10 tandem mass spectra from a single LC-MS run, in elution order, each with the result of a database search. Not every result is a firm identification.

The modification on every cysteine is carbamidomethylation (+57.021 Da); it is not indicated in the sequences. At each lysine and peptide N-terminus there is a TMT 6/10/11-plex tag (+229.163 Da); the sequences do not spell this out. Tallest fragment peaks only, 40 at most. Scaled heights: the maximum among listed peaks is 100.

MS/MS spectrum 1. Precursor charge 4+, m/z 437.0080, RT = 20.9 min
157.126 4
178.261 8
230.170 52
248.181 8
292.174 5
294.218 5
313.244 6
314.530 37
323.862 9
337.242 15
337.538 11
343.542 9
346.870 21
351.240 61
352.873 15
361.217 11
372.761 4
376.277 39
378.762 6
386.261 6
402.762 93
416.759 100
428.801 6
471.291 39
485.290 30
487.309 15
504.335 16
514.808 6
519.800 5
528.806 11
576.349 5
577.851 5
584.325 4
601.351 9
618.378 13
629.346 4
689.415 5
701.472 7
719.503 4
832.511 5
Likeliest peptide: KNMHSANQK 0.99
Neutral mass: 1744.003 Da
Peak labels:
ion	m/z
b3++	416.76
b2++	351.24
tag ion	230.17
y1+	376.28
b4++	485.29
y2+	504.34
y2-NH3+	487.31
b5+++	352.87
y3+	618.38
b5++	528.81
b4+++	323.86
y3-NH3+	601.35
b2+	701.47
y4+	689.42
b3+	832.51
b1++	294.22
b5-H2O++	519.80

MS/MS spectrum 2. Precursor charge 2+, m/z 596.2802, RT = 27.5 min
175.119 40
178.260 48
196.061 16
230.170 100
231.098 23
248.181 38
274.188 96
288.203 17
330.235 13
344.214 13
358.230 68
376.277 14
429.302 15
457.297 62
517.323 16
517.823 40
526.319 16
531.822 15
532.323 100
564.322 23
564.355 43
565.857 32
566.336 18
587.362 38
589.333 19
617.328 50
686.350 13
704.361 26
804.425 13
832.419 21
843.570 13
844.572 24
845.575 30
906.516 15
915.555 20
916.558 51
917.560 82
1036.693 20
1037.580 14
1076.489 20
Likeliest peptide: QVCSQEDP 0.99
Neutral mass: 1190.546 Da
Peak labels:
ion	m/z
tag ion	230.17
b1+	358.23
b2+	457.30
b3+	617.33
b4+	704.36
y2+	231.10
b5+	832.42
b7+	1076.49
a3+	589.33
a2+	429.30
a1+	330.24
b4-H2O+	686.35
a5+	804.43

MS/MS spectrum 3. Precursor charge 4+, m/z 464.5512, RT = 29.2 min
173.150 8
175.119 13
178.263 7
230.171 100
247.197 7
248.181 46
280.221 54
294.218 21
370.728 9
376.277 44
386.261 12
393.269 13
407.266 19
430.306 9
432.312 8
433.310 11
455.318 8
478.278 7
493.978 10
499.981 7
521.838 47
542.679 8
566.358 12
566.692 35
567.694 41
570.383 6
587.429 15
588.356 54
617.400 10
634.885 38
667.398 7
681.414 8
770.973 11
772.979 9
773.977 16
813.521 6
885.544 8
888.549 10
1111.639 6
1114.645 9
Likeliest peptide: KPEPKPDK 0.98
Neutral mass: 1854.176 Da
Peak labels:
ion	m/z
tag ion	230.17
y3+	588.36
y5++	521.84
y1+	376.28
y7++	634.89
b1++	294.22
b3++	407.27
b1+	587.43
b7+++	493.98
internal-PEPK	681.41
internal-PKPD	667.40
b3+	813.52

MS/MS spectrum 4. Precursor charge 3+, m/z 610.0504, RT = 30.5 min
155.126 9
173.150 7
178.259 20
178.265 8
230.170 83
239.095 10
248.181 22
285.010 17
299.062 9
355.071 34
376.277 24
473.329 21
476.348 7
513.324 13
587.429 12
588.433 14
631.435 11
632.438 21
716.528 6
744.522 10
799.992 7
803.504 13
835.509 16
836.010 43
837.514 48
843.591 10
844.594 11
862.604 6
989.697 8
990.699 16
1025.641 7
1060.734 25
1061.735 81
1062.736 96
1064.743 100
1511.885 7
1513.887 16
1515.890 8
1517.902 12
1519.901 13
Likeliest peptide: TKDKYEK 0.80 / something unlisted 0.20
Neutral mass: 1827.129 Da
Peak labels:
ion	m/z
tag ion	230.17
y1+	376.28
b3+	803.50
y4++	513.32
y4+	1025.64

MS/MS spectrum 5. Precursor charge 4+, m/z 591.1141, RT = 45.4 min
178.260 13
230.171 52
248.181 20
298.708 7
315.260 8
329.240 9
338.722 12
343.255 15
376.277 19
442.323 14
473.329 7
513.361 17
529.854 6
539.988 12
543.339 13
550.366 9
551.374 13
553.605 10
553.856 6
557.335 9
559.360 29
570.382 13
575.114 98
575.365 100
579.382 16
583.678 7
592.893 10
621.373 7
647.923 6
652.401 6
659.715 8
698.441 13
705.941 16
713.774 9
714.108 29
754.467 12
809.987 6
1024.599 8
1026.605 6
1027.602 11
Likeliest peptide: LPRPPPPEM(ox)PASLKK 0.90
Neutral mass: 2360.427 Da
Peak labels:
ion	m/z
precursor-CH4SO++++ isotope	575.37
precursor-CH4SO++++	575.11
tag ion	230.17
y1+	376.28
b3-NH3+	579.38
b1+	343.26
y6++	551.37
b4-NH3++	338.72
b8++	557.34
a1+	315.26
b3++	298.71

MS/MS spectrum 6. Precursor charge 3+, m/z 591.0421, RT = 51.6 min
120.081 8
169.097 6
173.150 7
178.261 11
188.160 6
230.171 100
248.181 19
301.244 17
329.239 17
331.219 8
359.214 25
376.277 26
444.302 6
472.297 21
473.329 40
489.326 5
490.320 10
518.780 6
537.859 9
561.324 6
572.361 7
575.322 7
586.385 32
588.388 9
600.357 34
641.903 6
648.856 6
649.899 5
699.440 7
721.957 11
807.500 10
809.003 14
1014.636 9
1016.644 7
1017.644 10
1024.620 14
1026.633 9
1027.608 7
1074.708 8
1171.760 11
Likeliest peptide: EIQPPFKPK 0.99
Neutral mass: 1770.104 Da
Peak labels:
ion	m/z
tag ion	230.17
y2+	473.33
b3+	600.36
y6++	586.39
y1+	376.28
b1+	359.21
b2+	472.30
y6+	1171.76
y5++	537.86
y5+	1074.71
imm. F	120.08
a1+	331.22
a3+	572.36
internal-PPFK	699.44
a2+	444.30
y7-NH3++	641.90
b7++	649.90

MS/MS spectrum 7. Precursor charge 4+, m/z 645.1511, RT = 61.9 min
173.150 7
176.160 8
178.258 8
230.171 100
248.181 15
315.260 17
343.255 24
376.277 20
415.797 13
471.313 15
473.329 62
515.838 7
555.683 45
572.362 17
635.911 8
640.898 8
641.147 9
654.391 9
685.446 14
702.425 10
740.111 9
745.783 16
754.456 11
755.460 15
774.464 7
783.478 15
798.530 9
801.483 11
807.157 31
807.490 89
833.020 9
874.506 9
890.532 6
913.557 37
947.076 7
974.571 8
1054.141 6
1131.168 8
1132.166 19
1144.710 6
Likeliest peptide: IQTLLDKYNAEKPK 0.99
Neutral mass: 2576.575 Da
Peak labels:
ion	m/z
tag ion	230.17
y2+	473.33
y8+++	555.68
b6+	913.56
b1+	343.26
y1+	376.28
a1+	315.26
b3+	572.36
y13+++	745.78
b2+	471.31
b4+	685.45
y3++	415.80
b12+++	702.43
y7++	654.39
precursor-NH3++++ isotope	641.15
b5+	798.53
b11++	874.51
y8++	833.02
precursor-NH3++++	640.90
b7++	635.91
y10++	947.08
y5++	515.84
b9++	774.46
y9++	890.53
y12++	1054.14
y6+	1144.71

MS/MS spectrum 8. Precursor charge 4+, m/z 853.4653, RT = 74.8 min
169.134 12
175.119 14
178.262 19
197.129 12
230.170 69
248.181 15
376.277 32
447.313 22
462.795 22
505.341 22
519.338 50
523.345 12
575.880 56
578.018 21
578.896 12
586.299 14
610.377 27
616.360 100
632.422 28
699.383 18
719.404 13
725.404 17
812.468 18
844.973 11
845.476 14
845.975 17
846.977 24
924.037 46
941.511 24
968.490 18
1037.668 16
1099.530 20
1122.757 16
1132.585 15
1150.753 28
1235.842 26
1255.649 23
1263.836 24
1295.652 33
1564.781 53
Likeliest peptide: QKPNLGKYDDPPDWQEILTYFR 0.90
Neutral mass: 3409.832 Da
Peak labels:
ion	m/z
b10+++	616.36
tag ion	230.17
y12+	1564.78
b10++	924.04
y7+	941.51
y9+	1255.65
b9+++	578.02
y5+	699.38
y6+	812.47
y4+	586.30
y1+	175.12
b13+++	719.40

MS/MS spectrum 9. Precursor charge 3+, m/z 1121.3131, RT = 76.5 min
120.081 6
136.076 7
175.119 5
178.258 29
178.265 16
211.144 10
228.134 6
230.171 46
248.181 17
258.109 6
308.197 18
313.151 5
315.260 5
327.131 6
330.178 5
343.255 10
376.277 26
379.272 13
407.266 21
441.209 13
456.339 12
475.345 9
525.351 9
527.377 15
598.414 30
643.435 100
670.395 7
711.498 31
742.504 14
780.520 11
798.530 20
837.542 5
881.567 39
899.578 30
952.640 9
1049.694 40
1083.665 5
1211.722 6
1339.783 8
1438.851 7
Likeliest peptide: LIAALSTPSQQVQESVASCLPPLVPAVK 0.99
Neutral mass: 3360.917 Da
Peak labels:
ion	m/z
y4+	643.44
tag ion	230.17
y8+	1049.69
b7-H2O+	881.57
b5+	711.50
b4+	598.41
b7+	899.58
y1+	376.28
internal-PPLV	407.27
b6+	798.53
internal-LPP	308.20
b3+	527.38
y5+	742.50
internal-PSQQ	441.21
b2+	456.34
b6-H2O+	780.52
b1+	343.26
internal-LP	211.14
y8++	525.35
y2+	475.35
y7+	952.64
b11+	1339.78
b12+	1438.85
b10+	1211.72
internal-QE	258.11
internal-QV	228.13
a1+	315.26
b9+	1083.67
internal-PSQ	313.15

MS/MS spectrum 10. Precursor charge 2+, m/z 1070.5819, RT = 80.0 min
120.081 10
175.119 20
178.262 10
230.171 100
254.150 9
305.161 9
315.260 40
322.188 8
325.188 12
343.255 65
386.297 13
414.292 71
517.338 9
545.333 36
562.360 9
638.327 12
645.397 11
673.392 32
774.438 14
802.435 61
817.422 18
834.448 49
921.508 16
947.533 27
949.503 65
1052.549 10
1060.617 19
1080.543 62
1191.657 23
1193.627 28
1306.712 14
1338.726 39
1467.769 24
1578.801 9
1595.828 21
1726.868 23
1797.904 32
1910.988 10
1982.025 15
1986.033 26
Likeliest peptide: LAMQEFMILPVGASTFR 0.99
Neutral mass: 2139.149 Da
Peak labels:
ion	m/z
tag ion	230.17
b2+	414.29
b1+	343.26
b6+	949.50
b7+	1080.54
b5+	802.44
y8+	834.45
a1+	315.26
y12+	1338.73
b3+	545.33
y16+	1797.90
b4+	673.39
b8+	1193.63
y9+	947.53
y13+	1467.77
y15+	1726.87
y11+	1191.66
y14+	1595.83
y1+	175.12
y10+	1060.62
y8-NH3+	817.42
a6+	921.51
b9+	1306.71
a5+	774.44
a2+	386.30
y6+	638.33
internal-PVGA	325.19
a4+	645.40
a7+	1052.55
imm. F	120.08
y14-NH3+	1578.80
internal-PVG	254.15
y2-NH3+	305.16
a3+	517.34
y2+	322.19

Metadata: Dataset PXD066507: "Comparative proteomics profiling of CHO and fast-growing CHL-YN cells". In terms of species, the sample is from Cricetulus griseus. Sample details: tmt channels: CHO-K1-IgG cells, CHL-YN-IgG cells, lung tissue (triplicates); fraction: 24. Digestion: trypsin. The mass spectrometer used was Orbitrap Fusion Lumos, with HCD as the fragmentation method.